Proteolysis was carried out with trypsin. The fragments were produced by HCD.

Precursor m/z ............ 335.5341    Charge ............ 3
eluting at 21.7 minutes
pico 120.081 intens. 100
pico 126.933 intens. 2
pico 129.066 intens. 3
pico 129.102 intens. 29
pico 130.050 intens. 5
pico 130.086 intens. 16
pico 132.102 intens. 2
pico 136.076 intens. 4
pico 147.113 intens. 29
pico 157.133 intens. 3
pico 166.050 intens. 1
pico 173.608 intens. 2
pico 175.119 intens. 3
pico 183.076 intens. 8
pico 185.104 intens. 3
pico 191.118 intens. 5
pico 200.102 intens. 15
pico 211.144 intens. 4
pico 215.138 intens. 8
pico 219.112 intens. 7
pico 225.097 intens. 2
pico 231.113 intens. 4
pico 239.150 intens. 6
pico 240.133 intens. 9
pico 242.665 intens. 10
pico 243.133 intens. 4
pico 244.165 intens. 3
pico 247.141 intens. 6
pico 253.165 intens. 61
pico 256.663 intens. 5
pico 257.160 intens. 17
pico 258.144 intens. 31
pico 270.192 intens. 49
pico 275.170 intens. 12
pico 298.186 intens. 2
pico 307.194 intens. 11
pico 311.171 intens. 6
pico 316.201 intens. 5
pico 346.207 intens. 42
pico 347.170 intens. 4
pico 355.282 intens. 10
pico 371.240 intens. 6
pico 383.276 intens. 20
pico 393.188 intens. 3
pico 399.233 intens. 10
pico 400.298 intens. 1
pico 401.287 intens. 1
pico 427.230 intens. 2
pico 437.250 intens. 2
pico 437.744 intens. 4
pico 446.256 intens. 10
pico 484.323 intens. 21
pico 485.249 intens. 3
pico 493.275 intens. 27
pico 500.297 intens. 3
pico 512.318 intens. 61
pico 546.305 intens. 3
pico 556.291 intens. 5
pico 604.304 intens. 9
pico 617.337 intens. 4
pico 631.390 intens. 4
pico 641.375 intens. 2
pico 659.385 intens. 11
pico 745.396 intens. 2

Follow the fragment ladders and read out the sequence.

Precursor record: m/z 335.5341 | charge 3+ | neutral mass 1003.580 Da.

y ladder (C-terminus first), start = water + proton (19.018):
y1 147.113: +128.095 = K
y2 275.170: +128.057 = Q
y3 346.207: +71.037 = A
y4 493.275: +147.068 = F
Difference between MH+ and the last y ion: 511.31 = unidentified residues

Here is the b series, read from the N-terminus and starting from a proton (1.007):
b2 270.192: +269.185 = perhaps L/I + R (order unknown)
b3 383.276: +113.084 = L/I
b4 512.318: +129.042 = E
b5 659.385: +147.067 = F
Mass difference, last b ion to MH+ minus H2O: 327.19 = unidentified residues

Sequence with mass gaps: [269.185 Da]LEFAQK. Read L as L or I.

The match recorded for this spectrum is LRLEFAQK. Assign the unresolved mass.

269.185 = LR (calculated 269.185)
The peptide's calculated mass is 1003.581 Da.

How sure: 0.99
Peak labels:
147.113 y1+
275.170 y2+
346.207 y3+
173.608 y3++
493.275 y4+
247.141 y4++
446.256 y7++
270.192 b2+
383.276 b3+
512.318 b4+
256.663 b4++
659.385 b5+
129.102 y1-H2O+
130.086 y1-NH3+
257.160 y2-H2O+
258.144 y2-NH3+
604.304 y5-H2O+
437.250 y7-H2O++
437.744 y7-NH3++
253.165 b2-NH3+
641.375 b5-H2O+
355.282 a3+
484.323 a4+
631.390 a5+
191.118 int(FA-CO)
200.102 int(AQ)
215.138 int(LE-CO)
219.112 int(FA)
243.133 int(LE)
347.170 int(FAQ)
399.233 int(RLE)
546.305 int(RLEF)
120.081 imm F